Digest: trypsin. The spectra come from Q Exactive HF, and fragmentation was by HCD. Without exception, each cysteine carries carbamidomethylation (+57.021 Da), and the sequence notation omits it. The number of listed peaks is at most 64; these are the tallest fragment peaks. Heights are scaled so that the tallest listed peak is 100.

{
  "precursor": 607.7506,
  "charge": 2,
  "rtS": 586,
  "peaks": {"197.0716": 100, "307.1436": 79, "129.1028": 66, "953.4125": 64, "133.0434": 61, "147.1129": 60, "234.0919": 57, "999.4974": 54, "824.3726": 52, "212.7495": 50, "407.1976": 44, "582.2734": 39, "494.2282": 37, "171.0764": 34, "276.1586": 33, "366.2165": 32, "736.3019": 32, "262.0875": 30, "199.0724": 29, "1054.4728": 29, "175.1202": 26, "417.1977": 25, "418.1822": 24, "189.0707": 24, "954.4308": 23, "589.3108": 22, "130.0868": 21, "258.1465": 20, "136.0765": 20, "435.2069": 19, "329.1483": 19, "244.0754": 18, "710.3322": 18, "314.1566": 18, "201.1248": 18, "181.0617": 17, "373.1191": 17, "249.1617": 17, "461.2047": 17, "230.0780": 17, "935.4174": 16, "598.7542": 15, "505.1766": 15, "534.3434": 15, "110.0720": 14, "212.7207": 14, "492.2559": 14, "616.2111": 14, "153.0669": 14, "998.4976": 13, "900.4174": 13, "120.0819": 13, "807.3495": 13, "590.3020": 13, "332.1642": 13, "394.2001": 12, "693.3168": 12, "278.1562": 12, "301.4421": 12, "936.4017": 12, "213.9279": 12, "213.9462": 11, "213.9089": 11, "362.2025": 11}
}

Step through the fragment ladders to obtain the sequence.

For the precursor at m/z 607.7506 in charge state 2+, the neutral mass is 1213.487 Da.

Take water plus a proton (19.018) as the start and read the y series from the C-terminus:
y1 147.1129: +128.0951 = K
y2 307.1436: +160.0307 = C(+57.02)
y3 435.2069: +128.0633 = Q
y4 582.2734: +147.0665 = F
y5 710.3322: +128.0588 = Q
y6 824.3726: +114.0404 = N
y7 953.4125: +129.0399 = E
y8 1054.4728: +101.0603 = T
MH+ - last y ion: 160.02 = C(+57.02)

Reading the b ions from the N-terminus, with a proton (1.007) as the start:
b2 262.0875: +261.0802 = a gap that may be C(+57.02) + T, or M(+15.99) + N (this step gives no order)
b4 505.1766: +243.0891 = a gap that may be D + Q, or E + N, or G + W (this step gives no order)

For the matched peptide, CTENQFQCK, the calculated mass is 1213.486 Da.

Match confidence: near certain, 99%
Peaks accounted for: 147.1129 [y1], 307.1436 [y2], 435.2069 [y3], 582.2734 [y4], 710.3322 [y5], 824.3726 [y6], 953.4125 [y7], 1054.4728 [y8], 262.0875 [b2], 505.1766 [b4], 129.1028 [y1-H2O], 130.0868 [y1-NH3], 418.1822 [y3-NH3], 807.3495 [y6-NH3], 935.4174 [y7-H2O], 936.4017 [y7-NH3], 244.0754 [b2-H2O], 373.1191 [b3-H2O], 616.2111 [b5-NH3], 133.0434 [a1], 234.0919 [a2], 598.7542 [precursor-H2O^2], 120.0819 [Imm-F]